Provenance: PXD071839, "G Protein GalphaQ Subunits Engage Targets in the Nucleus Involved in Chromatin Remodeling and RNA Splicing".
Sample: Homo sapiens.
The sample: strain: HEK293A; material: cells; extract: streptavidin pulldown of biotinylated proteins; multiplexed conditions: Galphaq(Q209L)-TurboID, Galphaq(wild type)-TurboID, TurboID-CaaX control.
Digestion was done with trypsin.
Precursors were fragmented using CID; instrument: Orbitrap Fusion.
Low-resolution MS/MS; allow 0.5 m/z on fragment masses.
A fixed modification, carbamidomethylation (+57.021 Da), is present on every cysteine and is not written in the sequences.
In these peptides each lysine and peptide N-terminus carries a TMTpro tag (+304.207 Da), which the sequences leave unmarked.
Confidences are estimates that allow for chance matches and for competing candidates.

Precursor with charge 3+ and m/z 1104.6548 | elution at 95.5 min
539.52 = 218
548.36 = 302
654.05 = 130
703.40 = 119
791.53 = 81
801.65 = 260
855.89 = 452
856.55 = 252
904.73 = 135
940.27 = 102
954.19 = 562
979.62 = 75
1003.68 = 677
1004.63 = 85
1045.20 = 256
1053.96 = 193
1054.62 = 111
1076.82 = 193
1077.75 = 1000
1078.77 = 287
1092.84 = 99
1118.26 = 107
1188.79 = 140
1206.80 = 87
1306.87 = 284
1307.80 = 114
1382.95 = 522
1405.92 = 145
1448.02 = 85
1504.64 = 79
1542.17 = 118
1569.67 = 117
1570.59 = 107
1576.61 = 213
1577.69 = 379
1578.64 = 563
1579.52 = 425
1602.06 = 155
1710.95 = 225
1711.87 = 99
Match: IKELNNTCEPVVTQPKPK
Probability correct: 0.99
PTMs: only the fixed ones; Theoretical neutral mass: 3310.9429 Da; Matched intensity: 67%; Bonds covered: 11 of 17; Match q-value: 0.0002; Source protein: Heat shock protein 105 kDa (HSPH1, Q92598); Protein's organism: Homo sapiens; Precursor neutral mass: 3310.943 Da; Stretches of unproven order: K2-E3, N6-C8, T13-Q14, P15-K16, P17-K18
Identified fragments:
539.52 = 218 y4++
548.36 = 302 y2
654.05 = 130 y6++
703.40 = 119 ?
791.53 = 81 b8++
801.65 = 260 y9++
855.89 = 452 b9++
856.55 = 252 ?
904.73 = 135 b10++
940.27 = 102 ?
954.19 = 562 b11++
979.62 = 75 b3
1003.68 = 677 b12++
1004.63 = 85 ?
1045.20 = 256 ?
1053.96 = 193 y13++ or b13++
1054.62 = 111 ?
1076.82 = 193 ?
1077.75 = 1000 y4
1078.77 = 287 y4 isotope
1092.84 = 99 b4
1118.26 = 107 b14++
1188.79 = 140 b5-H2O or y5-NH3
1206.80 = 87 b5
1306.87 = 284 y6
1307.80 = 114 y6 isotope
1382.95 = 522 b16++
1405.92 = 145 y7
1448.02 = 85 y17++
1504.64 = 79 ?
1542.17 = 118 ?
1569.67 = 117 ?
1570.59 = 107 ?
1576.61 = 213 ?
1577.69 = 379 ?
1578.64 = 563 ?
1579.52 = 425 ?
1602.06 = 155 y9
1710.95 = 225 b9
1711.87 = 99 b9 isotope